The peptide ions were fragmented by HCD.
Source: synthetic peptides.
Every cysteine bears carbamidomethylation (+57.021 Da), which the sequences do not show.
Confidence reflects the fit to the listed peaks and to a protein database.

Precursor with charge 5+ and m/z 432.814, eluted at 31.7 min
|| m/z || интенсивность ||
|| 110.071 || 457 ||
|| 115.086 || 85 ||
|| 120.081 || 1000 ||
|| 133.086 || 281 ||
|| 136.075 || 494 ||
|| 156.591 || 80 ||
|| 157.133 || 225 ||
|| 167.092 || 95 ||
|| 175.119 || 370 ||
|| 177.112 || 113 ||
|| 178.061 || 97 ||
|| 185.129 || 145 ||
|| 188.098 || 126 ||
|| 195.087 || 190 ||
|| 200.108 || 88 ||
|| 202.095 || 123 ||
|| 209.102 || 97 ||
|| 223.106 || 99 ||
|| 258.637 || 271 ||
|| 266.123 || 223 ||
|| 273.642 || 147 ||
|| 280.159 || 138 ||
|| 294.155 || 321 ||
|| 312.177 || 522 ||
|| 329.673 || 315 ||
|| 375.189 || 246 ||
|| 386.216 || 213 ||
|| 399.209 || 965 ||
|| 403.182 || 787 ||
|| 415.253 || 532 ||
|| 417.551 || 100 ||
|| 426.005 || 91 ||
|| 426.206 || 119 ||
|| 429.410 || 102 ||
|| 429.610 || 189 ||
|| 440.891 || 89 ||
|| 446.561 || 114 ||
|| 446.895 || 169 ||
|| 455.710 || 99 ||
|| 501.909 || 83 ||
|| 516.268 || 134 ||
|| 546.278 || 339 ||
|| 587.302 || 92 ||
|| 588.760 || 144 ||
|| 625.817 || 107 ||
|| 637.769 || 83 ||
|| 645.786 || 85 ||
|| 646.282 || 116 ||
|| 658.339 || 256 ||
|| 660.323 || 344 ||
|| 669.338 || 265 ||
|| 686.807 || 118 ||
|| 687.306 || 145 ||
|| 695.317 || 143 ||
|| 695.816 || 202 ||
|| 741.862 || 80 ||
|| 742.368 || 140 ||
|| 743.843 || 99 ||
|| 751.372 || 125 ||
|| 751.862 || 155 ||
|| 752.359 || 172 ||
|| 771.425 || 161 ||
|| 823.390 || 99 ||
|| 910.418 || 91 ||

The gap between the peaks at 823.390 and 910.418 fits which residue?
The two peaks differ by 87.028; this matches serine (S), residue mass 87.032.

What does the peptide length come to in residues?
The peptide has 19 residues.

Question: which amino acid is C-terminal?
Arginine (R).

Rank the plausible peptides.
GHAHLAALVNHESYNFSHR
Certainty: near certain

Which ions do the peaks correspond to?
110.071 = imm(H), 120.081 = imm(F), 136.075 = imm(Y), 156.591 = y2++, 157.133 = internal LA-CO, 167.092 = a2, 175.119 = y1, 185.129 = internal LA, 195.087 = b2, 200.108 = y3++, 202.095 = b4++, 209.102 = internal HA, 258.637 = b5++, 266.123 = b3, 273.642 = y4++, 294.155 = b6++, 312.177 = y2, 329.673 = b7++, 375.189 = a4, 386.216 = b8++, 399.209 = y3, 403.182 = b4, 417.551 = b12+++, 429.410 = parent-NH3^5, 429.610 = parent-NH3^5 isotope, 446.561 = b13+++, 446.895 = b13+++ isotope, 455.710 = y7++, 516.268 = b5, 546.278 = y4, 587.302 = b6, 588.760 = y9++, 625.817 = b12++, 645.786 = y10++, 646.282 = y10++ isotope, 658.339 = b7, 660.323 = y5, 669.338 = b13++, 686.807 = y11-NH3++, 687.306 = y11-NH3++ isotope, 695.317 = y11++, 695.816 = y11++ isotope, 741.862 = b14-H2O++, 742.368 = b14-H2O++ isotope, 751.862 = y12++, 752.359 = y12++ isotope, 771.425 = b8, 823.390 = y6, 910.418 = y7

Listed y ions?
y1, y2, y3, y4, y5, y6, y7, y9, y10, y11 and y12.